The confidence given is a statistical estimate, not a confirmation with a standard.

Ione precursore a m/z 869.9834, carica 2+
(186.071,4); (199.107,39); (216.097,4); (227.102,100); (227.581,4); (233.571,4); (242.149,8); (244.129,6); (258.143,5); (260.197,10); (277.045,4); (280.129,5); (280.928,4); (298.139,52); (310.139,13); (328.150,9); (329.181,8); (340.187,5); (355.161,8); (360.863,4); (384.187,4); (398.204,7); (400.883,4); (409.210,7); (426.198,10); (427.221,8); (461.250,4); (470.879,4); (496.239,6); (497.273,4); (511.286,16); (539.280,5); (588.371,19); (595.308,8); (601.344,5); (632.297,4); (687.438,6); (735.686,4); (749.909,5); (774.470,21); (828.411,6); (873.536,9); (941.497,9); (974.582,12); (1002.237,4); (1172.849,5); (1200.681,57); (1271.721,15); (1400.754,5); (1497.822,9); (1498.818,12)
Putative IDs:
1. GALPEAPETVSVSQIIK | 0.99
Elemental formula: C77H131N19O26 | Cleavages seen: 10 of 16 | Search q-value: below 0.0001 | Source protein: Peptidyl-prolyl cis-trans isomerase SurA (surA, Q8KAA2) | Residues: 168-184 | Species: Chlorobaculum tepidum | Neutral mass: 1737.952 Da
Peak assignments:
y2	260.197
y5	588.371
y6	687.438
y7	774.470
y8	873.536
y9	974.582
y11	1200.681
y12	1271.721
y13	1400.754
y14	1497.822
b3	242.149
b6	539.280
a6	511.286
internal PEA-H2O	280.129
internal PEA	298.139
internal PET-H2O	310.139
internal PET	328.150
internal SQI	329.181
internal LPE	340.187
internal PETV	427.221
y14+i	1498.818

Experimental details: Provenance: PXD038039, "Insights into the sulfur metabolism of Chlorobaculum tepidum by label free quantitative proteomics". This one is from Chlorobaculum tepidum TLS. The sample: material: whole cell lysate; time: 40 hours post incubation. Protease used: trypsin. The fragmentation method was HCD.